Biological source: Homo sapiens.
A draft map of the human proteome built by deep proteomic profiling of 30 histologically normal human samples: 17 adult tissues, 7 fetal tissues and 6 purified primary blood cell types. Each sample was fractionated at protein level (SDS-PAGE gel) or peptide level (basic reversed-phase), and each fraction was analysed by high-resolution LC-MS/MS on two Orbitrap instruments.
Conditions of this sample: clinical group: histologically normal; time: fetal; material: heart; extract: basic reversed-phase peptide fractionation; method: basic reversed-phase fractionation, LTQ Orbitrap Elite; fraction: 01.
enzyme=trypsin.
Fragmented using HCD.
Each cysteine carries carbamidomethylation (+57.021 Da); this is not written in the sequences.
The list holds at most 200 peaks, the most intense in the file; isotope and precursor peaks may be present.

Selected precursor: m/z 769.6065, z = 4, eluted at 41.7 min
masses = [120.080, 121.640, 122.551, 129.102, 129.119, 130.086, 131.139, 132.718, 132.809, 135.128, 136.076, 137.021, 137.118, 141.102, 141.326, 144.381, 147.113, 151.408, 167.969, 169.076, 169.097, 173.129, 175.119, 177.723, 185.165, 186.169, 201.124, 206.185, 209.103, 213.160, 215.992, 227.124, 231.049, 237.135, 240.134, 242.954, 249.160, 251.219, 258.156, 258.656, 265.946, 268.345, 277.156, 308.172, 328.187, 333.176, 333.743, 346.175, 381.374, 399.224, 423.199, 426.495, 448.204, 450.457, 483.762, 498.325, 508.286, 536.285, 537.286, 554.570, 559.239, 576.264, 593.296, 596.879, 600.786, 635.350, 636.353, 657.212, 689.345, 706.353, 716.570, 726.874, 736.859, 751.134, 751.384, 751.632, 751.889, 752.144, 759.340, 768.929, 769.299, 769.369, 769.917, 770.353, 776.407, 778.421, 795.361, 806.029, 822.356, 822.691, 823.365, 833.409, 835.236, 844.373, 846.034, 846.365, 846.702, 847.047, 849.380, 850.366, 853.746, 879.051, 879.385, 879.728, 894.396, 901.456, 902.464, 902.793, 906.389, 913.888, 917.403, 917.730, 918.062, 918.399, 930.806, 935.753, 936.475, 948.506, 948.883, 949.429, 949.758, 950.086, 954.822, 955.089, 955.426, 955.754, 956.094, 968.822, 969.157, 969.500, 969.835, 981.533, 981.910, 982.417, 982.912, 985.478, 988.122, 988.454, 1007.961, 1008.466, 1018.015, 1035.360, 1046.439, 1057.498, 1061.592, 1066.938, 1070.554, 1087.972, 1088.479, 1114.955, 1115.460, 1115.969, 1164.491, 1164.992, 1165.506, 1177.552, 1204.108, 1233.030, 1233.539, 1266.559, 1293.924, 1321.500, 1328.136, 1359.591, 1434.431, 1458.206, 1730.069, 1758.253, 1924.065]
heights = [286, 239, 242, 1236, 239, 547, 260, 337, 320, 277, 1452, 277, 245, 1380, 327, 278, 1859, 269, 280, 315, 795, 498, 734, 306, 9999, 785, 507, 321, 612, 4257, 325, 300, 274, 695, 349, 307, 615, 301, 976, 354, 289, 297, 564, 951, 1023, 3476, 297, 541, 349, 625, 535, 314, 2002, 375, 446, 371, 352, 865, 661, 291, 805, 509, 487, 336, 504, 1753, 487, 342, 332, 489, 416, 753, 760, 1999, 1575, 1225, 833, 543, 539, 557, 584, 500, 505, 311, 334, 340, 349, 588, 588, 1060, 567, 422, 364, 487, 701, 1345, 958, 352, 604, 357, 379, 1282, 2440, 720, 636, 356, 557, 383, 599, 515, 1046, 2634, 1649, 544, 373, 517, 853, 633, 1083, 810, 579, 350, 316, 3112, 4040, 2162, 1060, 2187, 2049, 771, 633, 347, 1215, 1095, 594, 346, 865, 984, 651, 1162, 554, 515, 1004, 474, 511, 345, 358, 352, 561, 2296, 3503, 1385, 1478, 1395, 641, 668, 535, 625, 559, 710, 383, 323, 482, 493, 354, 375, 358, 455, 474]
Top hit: LVLDVAHVHEHCCRGDVLDCLQ[Deamidated]DGEK
ID confidence: high, 99%
Molecular formula: C127H203N39O44S3 | Calculated mass: 3074.4008 Da | Error: -1.3 ppm | Matched intensity: 51% | Bonds covered: 15 of 25 | Protein: Alpha-fetoprotein (AFP, P02771) | Species: Homo sapiens | Measured neutral mass: 3074.397 Da
Fragment ions: 185.165: a2, 213.160: b2, 955.426: y24³⁺ 13C, 1115.460: y18²⁺ 13C, 333.176: y3, 955.089: y24³⁺, 917.730: y23³⁺ 13C, 879.385: y22³⁺ 13C, 1114.955: y18²⁺, 955.754: y24³⁺ 13C2, 448.204: y4, 147.113: y1, 918.062: y23³⁺ 13C2, 1164.491: y19²⁺, 1164.992: y19²⁺ 13C, 1115.969: y18²⁺ 13C2, 846.365: y21³⁺ 13C, 879.051: y22³⁺, 129.102: y1-H2O, 981.910: y16²⁺, 982.417: y16²⁺ 13C, 822.691: y20³⁺ 13C, 956.094: y24³⁺ 13C3, 917.403: y23³⁺, 328.187: int. VLD, 1046.439: y17²⁺, 988.454: y25³⁺ 13C, 846.702: y21³⁺ 13C2, 308.172: int. VAH, 988.122: y25³⁺, 559.239: y5-H2O, 186.169: a2 13C, 846.034: y21³⁺, 1177.552: y10, 1233.030: y20²⁺, 399.224: int. LDVA, 982.912: y16²⁺ 13C2, 822.356: y20³⁺, 1233.539: y20²⁺ 13C, 130.086: y1-NH3, 918.399: y23³⁺ 13C3, 423.199: int. DVAH, 716.570: y24⁴⁺, 850.366: y7